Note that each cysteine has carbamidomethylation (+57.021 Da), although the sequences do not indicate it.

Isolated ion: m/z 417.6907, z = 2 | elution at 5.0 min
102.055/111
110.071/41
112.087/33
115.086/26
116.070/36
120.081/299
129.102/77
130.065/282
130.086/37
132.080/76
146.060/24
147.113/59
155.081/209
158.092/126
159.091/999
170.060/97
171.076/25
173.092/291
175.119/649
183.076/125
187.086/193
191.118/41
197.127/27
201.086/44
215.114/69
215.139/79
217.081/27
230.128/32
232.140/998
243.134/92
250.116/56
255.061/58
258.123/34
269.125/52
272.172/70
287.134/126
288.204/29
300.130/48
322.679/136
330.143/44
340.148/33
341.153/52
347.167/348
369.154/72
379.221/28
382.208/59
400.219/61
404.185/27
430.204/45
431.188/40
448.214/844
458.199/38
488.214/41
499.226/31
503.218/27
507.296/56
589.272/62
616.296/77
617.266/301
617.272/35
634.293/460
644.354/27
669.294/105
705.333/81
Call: EAWTDGR (prob. 99%)
Modifications: none
Calculated mass: 833.3668 Da
Bond coverage: 6 of 6
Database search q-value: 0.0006
Observed mass: 833.367 Da
Order not shown by the fragments: none
Explained peaks:
m/z 102.055: a1+
m/z 112.087: imm. R-NH3
m/z 158.092: y1-NH3+
m/z 159.091: imm. W
m/z 173.092: a2+
m/z 175.119: y1+
m/z 183.076: b2-H2O+
m/z 201.086: b2+
m/z 215.114: y2-NH3+
m/z 217.081: TD internal
m/z 230.128: AW-CO internal
m/z 232.140: y2+
m/z 258.123: AW internal
m/z 330.143: y3-NH3+
m/z 347.167: y3+
m/z 369.154: b3-H2O+
m/z 430.204: y4-H2O+
m/z 431.188: y4-NH3+
m/z 448.214: y4+
m/z 488.214: b4+
m/z 617.266: y5-NH3+
m/z 634.293: y5+
m/z 705.333: y6+

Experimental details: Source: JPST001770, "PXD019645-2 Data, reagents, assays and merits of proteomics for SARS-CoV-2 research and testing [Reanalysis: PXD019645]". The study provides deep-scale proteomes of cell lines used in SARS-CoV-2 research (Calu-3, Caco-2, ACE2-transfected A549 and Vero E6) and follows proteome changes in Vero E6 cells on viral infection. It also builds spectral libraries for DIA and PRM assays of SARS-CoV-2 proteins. The digest was prepared with trypsin. These spectra were measured on Orbitrap Fusion Lumos.